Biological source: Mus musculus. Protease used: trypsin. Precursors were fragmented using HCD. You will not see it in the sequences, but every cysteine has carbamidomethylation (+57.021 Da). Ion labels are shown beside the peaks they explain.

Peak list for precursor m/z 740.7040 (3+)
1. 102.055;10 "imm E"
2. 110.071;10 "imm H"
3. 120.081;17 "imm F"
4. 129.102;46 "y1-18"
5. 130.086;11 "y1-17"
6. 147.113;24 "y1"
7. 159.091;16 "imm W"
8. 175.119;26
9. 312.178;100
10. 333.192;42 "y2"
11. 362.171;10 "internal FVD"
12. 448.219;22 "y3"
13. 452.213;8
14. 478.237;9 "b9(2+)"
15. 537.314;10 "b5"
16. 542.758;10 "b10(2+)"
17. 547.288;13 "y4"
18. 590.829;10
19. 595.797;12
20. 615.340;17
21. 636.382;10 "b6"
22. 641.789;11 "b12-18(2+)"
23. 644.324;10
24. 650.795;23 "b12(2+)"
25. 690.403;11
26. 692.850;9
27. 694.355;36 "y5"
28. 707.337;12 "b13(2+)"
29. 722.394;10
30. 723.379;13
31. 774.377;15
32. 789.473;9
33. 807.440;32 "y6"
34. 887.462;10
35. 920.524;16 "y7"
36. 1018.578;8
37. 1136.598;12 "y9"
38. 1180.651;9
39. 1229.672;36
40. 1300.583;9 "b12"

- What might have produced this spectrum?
  KAVTHVGM[Oxidation]DESEIIFVDWK, probability 99%

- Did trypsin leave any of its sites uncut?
  Missed after K1; count 1.